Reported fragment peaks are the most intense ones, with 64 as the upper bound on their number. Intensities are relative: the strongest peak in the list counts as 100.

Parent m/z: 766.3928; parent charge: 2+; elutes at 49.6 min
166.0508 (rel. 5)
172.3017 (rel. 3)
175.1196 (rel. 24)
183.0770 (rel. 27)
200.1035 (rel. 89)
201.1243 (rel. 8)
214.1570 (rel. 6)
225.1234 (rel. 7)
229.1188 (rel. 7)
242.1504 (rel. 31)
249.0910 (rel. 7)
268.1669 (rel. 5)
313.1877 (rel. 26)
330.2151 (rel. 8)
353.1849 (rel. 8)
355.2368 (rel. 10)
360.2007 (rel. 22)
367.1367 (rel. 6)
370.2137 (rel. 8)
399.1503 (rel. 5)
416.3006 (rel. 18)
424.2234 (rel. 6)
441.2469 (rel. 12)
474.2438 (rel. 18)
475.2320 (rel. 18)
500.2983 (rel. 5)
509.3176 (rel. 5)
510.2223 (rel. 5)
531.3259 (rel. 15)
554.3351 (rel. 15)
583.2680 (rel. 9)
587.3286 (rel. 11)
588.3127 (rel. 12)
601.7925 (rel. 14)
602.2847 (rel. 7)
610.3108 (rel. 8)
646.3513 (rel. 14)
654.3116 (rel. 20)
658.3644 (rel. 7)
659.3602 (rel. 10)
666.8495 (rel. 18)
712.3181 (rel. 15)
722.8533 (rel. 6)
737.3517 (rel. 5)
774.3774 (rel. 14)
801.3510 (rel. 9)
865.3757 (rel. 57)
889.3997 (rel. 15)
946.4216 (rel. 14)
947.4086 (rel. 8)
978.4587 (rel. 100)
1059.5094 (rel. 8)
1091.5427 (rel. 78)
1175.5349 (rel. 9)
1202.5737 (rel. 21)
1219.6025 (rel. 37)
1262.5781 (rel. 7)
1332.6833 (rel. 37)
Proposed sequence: no reliable match
Neutral mass: 1530.771 Da

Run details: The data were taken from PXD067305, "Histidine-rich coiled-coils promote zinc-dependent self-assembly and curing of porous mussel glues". The origin of the sample is Mytilus edulis. The enzyme used for digestion was trypsin. Acquired on Orbitrap Fusion.